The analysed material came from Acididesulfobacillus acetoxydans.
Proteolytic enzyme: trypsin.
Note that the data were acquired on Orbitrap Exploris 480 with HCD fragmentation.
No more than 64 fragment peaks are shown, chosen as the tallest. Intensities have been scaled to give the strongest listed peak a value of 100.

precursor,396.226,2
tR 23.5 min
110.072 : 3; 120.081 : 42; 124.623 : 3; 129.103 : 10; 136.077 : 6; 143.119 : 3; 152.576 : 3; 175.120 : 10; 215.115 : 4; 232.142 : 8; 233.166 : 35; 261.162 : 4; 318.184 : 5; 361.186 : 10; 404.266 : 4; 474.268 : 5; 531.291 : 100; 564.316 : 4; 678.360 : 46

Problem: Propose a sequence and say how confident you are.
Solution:
1. LFGIEGR [very high, 99%]

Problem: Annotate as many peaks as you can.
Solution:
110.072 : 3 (n/a); 120.081 : 42 (imm. F); 124.623 : 3 (n/a); 129.103 : 10 (n/a); 136.077 : 6 (n/a); 143.119 : 3 (n/a); 152.576 : 3 (n/a); 175.120 : 10 (y1); 215.115 : 4 (y2-NH3); 232.142 : 8 (y2); 233.166 : 35 (a2); 261.162 : 4 (b2); 318.184 : 5 (b3); 361.186 : 10 (y3); 404.266 : 4 (n/a); 474.268 : 5 (y4); 531.291 : 100 (y5); 564.316 : 4 (n/a); 678.360 : 46 (y6)

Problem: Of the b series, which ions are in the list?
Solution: b2 and b3.

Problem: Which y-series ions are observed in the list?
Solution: y1, y2, y3, y4, y5 and y6.